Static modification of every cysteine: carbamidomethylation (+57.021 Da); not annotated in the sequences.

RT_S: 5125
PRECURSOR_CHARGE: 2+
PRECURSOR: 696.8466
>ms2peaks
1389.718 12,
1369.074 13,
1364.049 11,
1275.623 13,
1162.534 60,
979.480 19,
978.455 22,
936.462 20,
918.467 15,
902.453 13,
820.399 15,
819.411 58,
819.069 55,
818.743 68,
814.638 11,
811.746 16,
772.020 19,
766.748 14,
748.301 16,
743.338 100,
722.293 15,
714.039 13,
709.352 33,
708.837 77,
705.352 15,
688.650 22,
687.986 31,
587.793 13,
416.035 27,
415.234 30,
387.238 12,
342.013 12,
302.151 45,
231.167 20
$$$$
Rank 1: MGLLPEFNMEIV
Match probability: 90%
Modifications: none | Cleavages seen: 5 of 11 | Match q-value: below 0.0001 | Species: Cuniculiplasma divulgatum | Precursor neutral mass: 1391.679 Da
Peaks accounted for: 231.167 is y2, 302.151 is b3, 387.238 is a4, 415.234 is b4, 902.453 is b8, 978.455 is y8, 1162.534 is b10, 1275.623 is b11

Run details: This sample is of Cuniculiplasma divulgatum origin. The study asks how the acidophilic archaeon Cuniculiplasma divulgatum responds to a short cold shock. Triplicate exponential cultures grown at 37 °C were split; one half was placed at 0 °C for 3 h while the other half stayed at 37 °C, and intracellular proteomes were compared by label-free quantification. Conditions of this sample: strain: S5 (JCM 30642T); material: cells; medium: modified DSMZ medium 88. Proteins were cut into peptides with trypsin.